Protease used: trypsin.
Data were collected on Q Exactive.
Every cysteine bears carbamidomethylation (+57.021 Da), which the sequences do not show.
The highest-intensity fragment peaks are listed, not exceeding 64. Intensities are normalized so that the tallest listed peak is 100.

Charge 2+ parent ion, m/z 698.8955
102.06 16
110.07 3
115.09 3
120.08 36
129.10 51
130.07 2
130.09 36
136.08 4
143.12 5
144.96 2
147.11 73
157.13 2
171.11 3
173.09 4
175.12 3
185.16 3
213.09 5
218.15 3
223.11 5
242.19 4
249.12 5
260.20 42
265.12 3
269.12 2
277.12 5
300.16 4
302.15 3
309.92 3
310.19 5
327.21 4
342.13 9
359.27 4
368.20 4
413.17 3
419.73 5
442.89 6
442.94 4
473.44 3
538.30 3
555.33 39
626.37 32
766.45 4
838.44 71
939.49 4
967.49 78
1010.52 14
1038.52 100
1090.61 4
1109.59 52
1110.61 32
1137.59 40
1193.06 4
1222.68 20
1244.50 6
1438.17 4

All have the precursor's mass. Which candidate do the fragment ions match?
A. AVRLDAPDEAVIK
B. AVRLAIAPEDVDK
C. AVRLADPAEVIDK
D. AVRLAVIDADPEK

Choice A (AVRLDAPDEAVIK).

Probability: 99%
Identified fragments:
102.06 imm(E)
129.10 y1-H2O
130.09 y1-NH3
143.12 a2
147.11 y1
171.11 b2
213.09 internal PD
242.19 y2-H2O
260.20 y2
300.16 internal LDA
310.19 b3-NH3
327.21 b3
342.13 internal PDE
359.27 y3
413.17 internal APDE
419.73 b8++
538.30 b5-NH3
555.33 b5
626.37 b6
838.44 b8
939.49 a9
967.49 b9
1010.52 a10
1038.52 b10
1137.59 b11